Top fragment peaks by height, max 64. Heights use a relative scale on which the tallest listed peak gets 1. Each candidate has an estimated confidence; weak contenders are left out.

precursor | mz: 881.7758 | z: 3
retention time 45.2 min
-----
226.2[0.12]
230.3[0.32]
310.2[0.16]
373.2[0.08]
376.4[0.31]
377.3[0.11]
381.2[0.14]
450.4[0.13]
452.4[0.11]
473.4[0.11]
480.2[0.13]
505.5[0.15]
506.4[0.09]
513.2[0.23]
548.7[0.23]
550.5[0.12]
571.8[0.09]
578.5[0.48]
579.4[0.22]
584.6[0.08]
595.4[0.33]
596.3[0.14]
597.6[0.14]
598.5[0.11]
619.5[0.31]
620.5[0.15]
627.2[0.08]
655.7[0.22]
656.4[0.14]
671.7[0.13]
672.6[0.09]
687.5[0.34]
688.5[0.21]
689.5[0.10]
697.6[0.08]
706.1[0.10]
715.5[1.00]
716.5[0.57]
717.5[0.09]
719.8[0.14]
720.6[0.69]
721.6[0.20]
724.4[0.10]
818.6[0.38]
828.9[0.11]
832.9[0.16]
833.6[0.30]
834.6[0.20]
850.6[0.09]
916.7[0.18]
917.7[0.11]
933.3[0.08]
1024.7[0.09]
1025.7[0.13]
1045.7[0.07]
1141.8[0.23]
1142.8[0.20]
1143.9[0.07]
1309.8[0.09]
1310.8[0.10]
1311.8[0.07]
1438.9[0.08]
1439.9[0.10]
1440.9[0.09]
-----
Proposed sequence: [TMT6plex]-YGQHPPDAVDEPQM[Oxidation]LTNEK[TMT6plex]
Conf.: 99%
PTMs: a TMT 6/10/11-plex tag on the N-terminus, oxidation on M14 and a TMT 6/10/11-plex tag on K19
Elemental formula: C109[13C]8H181N27[15N]2O38S
Matched intensity: 56%
Cleavages seen: 14 of 18
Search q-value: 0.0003
Source protein: DNA (cytosine-5)-methyltransferase 1 (DNMT1, P26358)
Residues: 367-385
Taxon: Homo sapiens
Measured neutral mass: 2642.306 Da
Fragment matches: [(376.4, "y1+"), (377.3, "y1+ M+1"), (450.4, "b2+"), (505.5, "y2+"), (548.7, "b8++"), (550.5, "a3+"), (578.5, "b3+"), (579.4, "b3+ M+1"), (619.5, "y3+"), (620.5, "y3+ M+1"), (655.7, "b10++"), (687.5, "a4+"), (697.6, "b4-H2O+"), (715.5, "b4+"), (716.5, "b4+ M+1"), (719.8, "b11++"), (720.6, "y4+"), (721.6, "y4+ M+1"), (832.9, "b13++"), (833.6, "y5+"), (834.6, "y5+ M+1"), (916.7, "y14++"), (1024.7, "b7+"), (1309.8, "b10+"), (1438.9, "b11+")]

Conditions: The sample derives from Homo sapiens. Cleavage enzyme: trypsin. Instrument: Orbitrap Fusion (fragmentation by HCD). Expect fragment mass errors of up to 0.5 m/z.